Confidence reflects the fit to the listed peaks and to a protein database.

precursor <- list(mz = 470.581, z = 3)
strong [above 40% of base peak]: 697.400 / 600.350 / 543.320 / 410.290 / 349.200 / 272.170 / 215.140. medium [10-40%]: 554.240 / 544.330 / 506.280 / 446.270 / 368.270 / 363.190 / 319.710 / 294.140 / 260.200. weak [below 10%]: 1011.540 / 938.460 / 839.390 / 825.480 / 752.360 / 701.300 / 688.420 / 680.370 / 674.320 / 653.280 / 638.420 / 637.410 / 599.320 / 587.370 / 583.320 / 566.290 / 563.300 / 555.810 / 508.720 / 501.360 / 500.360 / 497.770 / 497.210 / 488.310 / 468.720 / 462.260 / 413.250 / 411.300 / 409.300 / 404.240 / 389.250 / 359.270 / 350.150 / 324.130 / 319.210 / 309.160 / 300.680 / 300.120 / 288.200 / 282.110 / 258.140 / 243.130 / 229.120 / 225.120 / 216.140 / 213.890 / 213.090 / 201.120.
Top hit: DPSVGEHTVEVLK, 0.90
Modified residues: none
Calculated monoisotopic mass: 1408.7198 Da
Intensity explained: 13%
Source protein: Alpha-methylacyl-CoA racemase (Amacr, P70473)
Protein's organism: Rattus norvegicus
Order taken from the database: D1-P2, G5-E6, L12-K13
Matched peaks: 213.090 is b2, 260.200 is y2, 282.110 is b3-H2O, 300.120 is b3, 359.270 is y3, 404.240 is y7-H2O²⁺, 413.250 is y7²⁺, 488.310 is y4, 497.770 is y9-NH3²⁺, 506.280 is y9²⁺, 555.810 is y10²⁺, 587.370 is y5, 599.320 is y11²⁺, 688.420 is y6, 825.480 is y7, 1011.540 is y9

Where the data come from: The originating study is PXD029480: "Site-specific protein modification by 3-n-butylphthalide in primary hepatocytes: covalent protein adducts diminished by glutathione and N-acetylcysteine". The sample was sourced from Rattus norvegicus. The sample was digested using trypsin. Measurements were performed with Q Exactive HF-X as the instrument.